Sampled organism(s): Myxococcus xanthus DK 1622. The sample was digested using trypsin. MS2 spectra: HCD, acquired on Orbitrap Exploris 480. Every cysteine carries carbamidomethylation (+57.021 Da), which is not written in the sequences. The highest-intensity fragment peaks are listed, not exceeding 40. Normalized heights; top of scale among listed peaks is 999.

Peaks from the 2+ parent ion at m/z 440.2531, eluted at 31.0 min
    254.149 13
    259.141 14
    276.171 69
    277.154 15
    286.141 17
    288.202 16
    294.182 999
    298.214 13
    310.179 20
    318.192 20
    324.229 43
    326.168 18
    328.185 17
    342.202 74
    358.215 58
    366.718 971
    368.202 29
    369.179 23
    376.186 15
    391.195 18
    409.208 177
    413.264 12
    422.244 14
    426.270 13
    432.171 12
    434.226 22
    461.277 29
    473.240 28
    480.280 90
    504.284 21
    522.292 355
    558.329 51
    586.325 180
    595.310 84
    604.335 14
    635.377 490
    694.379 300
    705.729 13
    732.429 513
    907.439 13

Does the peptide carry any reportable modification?
No.

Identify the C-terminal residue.
K, lysine.

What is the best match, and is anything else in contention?
FPIIDFK
Confidence in the match: very strong
Alternatives: none

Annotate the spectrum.
294.182 y(2)+; 409.208 y(3)+; 522.292 y(4)+; 635.377 y(5)+; 318.192 y(5)++; 732.429 y(6)+; 366.718 y(6)++; 358.215 b(3)+; 586.325 b(5)+; 276.171 y(2)-H2O+; 277.154 y(2)-NH3+; 391.195 y(3)-H2O+; 504.284 y(4)-H2O+; 558.329 a(5)+; 324.229 internal-PII; 342.202 internal-IID; 376.186 internal-IDF

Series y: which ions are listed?
y2, y3, y4, y5 and y6.

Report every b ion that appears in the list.
b3 and b5.

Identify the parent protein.
Lipid/polyisoprenoid-binding YceI-like domain-containing protein (MXAN_7382, Q1CVT4), residues 97 to 103.

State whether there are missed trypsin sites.
No site was missed.